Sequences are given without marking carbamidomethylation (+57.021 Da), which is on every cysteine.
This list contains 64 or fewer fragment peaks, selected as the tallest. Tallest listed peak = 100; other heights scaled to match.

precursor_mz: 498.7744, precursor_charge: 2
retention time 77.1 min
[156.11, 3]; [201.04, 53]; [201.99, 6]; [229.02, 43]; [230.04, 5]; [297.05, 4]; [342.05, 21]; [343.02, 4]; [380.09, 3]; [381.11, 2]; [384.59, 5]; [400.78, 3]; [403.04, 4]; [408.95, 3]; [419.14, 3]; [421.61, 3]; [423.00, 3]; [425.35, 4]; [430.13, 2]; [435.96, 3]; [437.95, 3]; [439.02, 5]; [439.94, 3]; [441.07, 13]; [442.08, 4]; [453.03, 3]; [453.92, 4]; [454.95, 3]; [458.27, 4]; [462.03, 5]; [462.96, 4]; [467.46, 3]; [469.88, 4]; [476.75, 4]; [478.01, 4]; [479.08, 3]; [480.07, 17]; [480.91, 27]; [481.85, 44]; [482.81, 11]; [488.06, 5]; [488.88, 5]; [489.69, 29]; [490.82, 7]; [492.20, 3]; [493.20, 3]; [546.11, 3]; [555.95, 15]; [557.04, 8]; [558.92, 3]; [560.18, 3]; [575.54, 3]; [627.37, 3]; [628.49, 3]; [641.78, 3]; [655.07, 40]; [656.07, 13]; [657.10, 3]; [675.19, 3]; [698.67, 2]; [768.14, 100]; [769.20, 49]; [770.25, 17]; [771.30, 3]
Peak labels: y5 (655.07), y6 (768.14), b2 (229.02), b3 (342.05), a2 (201.04), y3 or b4 (441.07), y4 or b5 (555.95), prec-H2O 2+ (489.69), y5 13C (656.07), y6 13C (769.20)
Proposed sequence: DILVDFFK
Confidence in the match: 0.80
Precursor neutral mass: 995.534 Da

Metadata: Digestion protease: trypsin. Fragmented using CID. Expect fragment mass errors of up to 0.5 m/z.